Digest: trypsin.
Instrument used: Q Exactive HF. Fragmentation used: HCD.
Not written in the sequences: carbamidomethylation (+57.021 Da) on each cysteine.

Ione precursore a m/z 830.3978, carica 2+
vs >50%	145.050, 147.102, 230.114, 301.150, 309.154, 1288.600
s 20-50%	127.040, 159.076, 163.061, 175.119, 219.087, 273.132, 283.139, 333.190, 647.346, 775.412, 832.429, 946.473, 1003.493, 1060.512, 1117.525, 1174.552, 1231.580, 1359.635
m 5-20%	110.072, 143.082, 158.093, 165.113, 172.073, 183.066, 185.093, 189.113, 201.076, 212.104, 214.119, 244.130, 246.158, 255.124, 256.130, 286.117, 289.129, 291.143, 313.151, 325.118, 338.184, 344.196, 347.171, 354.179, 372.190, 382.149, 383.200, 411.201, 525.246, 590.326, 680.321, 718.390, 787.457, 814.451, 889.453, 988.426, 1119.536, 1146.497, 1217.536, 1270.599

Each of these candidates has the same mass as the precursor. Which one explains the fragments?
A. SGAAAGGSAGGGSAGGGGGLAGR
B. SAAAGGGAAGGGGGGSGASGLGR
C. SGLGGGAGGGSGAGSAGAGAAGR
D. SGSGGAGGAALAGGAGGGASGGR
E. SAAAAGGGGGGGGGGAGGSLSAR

Answer E: SAAAAGGGGGGGGGGAGGSLSAR.

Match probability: 0.99
Peaks accounted for: {"y1": 175.12, "y2": 246.16, "y3": 333.19, "y6": 590.33, "y7": 647.35, "y8": 718.39, "y9": 775.41, "y10": 832.43, "y11": 889.45, "y12": 946.47, "y13": 1003.49, "y14": 1060.51, "y15": 1117.53, "y16": 1174.55, "y17": 1231.58, "y18": 1288.60, "y19": 1359.64, "y19²⁺": 680.32, "b2": 159.08, "b3": 230.11, "b4": 301.15, "b5": 372.19, "y1-NH3": 158.09, "y18-H2O": 1270.60, "b3-H2O": 212.10, "b4-H2O": 283.14, "b5-H2O": 354.18, "b6-H2O": 411.20, "b8-H2O": 525.25, "internal AA": 143.08, "internal GGG": 172.07, "internal AAA": 214.12}